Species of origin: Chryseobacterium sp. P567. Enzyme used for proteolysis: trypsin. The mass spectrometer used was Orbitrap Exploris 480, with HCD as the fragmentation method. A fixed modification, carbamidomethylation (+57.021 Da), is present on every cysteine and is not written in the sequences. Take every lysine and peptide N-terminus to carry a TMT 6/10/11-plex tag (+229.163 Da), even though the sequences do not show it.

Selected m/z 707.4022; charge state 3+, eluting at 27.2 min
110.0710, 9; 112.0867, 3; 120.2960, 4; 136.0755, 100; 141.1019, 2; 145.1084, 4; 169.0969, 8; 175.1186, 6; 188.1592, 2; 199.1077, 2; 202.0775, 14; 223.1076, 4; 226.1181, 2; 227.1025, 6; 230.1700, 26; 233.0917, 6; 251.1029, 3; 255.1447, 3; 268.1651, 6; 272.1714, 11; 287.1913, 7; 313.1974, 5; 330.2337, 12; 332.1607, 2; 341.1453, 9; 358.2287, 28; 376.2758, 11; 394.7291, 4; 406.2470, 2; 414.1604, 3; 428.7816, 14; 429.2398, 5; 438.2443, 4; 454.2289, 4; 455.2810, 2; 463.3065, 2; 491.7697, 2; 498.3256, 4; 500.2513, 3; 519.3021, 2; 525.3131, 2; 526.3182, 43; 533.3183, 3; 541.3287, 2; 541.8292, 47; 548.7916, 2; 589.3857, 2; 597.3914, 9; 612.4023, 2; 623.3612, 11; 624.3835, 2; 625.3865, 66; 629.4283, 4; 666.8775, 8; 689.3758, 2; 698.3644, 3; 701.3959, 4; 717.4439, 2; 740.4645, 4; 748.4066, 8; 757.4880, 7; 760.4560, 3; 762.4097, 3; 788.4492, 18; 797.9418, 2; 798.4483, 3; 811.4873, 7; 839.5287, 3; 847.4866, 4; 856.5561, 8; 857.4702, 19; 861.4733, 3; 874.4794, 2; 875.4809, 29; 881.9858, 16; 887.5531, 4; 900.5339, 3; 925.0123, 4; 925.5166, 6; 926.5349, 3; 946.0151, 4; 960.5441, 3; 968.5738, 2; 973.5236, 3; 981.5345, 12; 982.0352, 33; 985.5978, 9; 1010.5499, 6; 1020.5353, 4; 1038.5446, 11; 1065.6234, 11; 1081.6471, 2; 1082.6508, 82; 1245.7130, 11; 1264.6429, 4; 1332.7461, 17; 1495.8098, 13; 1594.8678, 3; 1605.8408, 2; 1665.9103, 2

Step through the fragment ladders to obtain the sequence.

The neutral mass calculated from the precursor m/z 707.4022 and charge 3+ is 2119.185 Da.

The y series goes from the C-terminus, and its starting value is water plus a proton (19.018):
y1 175.1186: +156.1008 = R
y2 272.1714: +97.0528 = P
y3 629.4283: +357.2569 = K(+229.16)
y4 757.4880: +128.0597 = Q
y5 856.5561: +99.0681 = V
y6 985.5978: +129.0417 = E
y7 1082.6508: +97.0530 = P
y8 1245.7130: +163.0622 = Y
y9 1332.7461: +87.0331 = S
y10 1495.8098: +163.0637 = Y
y11 1594.8678: +99.0580 = V
y12 1665.9103: +71.0425 = A
Step from the last y ion to MH+: 454.28 = a gap that could be P + Q, after taking off the terminal +229.16

b series from the N-terminal end, starting value H+ (1.007):
b1 287.1913: +286.1840 = G with the terminal +229.16
b2 358.2287: +71.0374 = A
b3 455.2810: +97.0523 = P
b4 526.3182: +71.0372 = A
b5 625.3865: +99.0683 = V
b6 788.4492: +163.0627 = Y
b7 875.4809: +87.0317 = S
b8 1038.5446: +163.0637 = Y
b10 1264.6429: +226.0983 = a gap that could be E + P

Spectrum assigned to GAPAVYSYPEVQKPR (calc. 2119.183 Da).

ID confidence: 0.99
Fragment assignments: immonium R-NH3 112.09, immonium Y 136.08, int(AP-CO) 141.10, int(AP) 169.10, y1 175.12, int(PE-CO) 199.11, int(YS-CO) 223.11, int(PE) 227.10, intact tag 230.17, int(YS-H2O) 233.09, int(YS) 251.10, y2-NH3 255.14, int(PAV) 268.17, y2 272.17, b1 287.19, a2 330.23, b2 358.23, y5++ 428.78, int(PEVQ) 454.23, b3 455.28, a4 498.33, b4 526.32, y7-NH3++ 533.32, y7++ 541.83, a5 597.39, y3-NH3 612.40, y8++ 623.36, b5 625.39, y3 629.43, y9++ 666.88, precursor-H2O+++ 701.40, y4-NH3 740.46, y10++ 748.41, y4 757.49, a6 760.46, b6 788.45, y11++ 797.94, y11++ M+1 798.45, int(PEVQK) 811.49, y5-NH3 839.53, a7 847.49, y5 856.56, b7-H2O 857.47, b7 875.48, y13++ 881.99, b13++ 925.01, b13++ M+1 925.52, y6-NH3 968.57, y6 985.60, a8 1010.55, b8-H2O 1020.54, b8 1038.54, y7-NH3 1065.62, y7 1082.65, y8 1245.71, b10 1264.64, y9 1332.75, y10 1495.81, y11 1594.87, y12 1665.91